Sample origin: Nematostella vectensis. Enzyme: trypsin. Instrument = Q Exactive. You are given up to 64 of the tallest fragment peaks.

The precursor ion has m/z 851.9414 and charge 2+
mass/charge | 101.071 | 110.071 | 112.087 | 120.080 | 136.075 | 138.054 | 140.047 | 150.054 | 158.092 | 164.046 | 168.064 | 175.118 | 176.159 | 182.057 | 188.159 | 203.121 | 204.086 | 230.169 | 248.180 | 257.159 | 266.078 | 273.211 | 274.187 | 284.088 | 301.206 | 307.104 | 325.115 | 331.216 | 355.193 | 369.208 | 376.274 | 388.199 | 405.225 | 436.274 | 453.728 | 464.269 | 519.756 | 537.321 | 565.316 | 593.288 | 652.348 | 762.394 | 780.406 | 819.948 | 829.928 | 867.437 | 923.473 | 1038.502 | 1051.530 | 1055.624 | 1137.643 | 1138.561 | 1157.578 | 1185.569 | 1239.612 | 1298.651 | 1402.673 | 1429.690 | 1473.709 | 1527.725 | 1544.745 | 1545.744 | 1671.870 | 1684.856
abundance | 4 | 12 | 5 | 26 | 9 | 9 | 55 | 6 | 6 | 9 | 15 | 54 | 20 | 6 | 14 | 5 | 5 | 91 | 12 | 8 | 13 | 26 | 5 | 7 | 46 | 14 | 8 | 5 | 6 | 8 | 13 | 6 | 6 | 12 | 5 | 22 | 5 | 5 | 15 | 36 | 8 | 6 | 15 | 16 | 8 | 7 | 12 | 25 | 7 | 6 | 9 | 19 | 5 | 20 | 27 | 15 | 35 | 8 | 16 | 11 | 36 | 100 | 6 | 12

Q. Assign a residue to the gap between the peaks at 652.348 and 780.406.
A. The gap comes to 128.058. The residue that fits is glutamine (Q), residue mass 128.059.

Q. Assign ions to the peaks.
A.
y1 +R	175.118
y2 +V	274.187
y3 +M	405.225
y8	923.473
y9 +Q	1051.530
y10 +S	1138.561
y11 +T	1239.612
y12 +Y	1402.673
b1 +[TMT6plex]-A	301.206
b2 +Y	464.269
b3 +T	565.316
b4 +S	652.348
b5 +Q	780.406
b6 +S	867.437
b8 +GN	1038.502
b9 +F	1185.569
b10 +L	1298.651
b11 +M	1429.690
y1-NH3	158.092
y2-NH3	257.159
y3-NH3	388.199
y8-NH3 2+	453.728
b5-H2O	762.394
a1	273.211
a2	436.274
a3	537.321
a9	1157.578
Q immonium	101.071
R-NH3 immonium	112.087
F immonium	120.080
Y immonium	136.075
tag ion	230.169

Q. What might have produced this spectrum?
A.
* [TMT6plex]-AYTSQSGNFLMVR, probability 99%

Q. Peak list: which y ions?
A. y1, y2, y3, y8, y9, y10, y11 and y12.

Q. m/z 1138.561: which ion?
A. m/z 1138.561 is assigned as y10, that is, the last 10 residues (SQSGNFLMVR), charge 1+.

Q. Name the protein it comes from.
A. Complement component C3 (NvC3-1, B9X079), residues 455 to 467.

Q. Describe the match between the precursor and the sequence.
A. From the calculated m/z, 851.9428, an error of -1.7 ppm follows.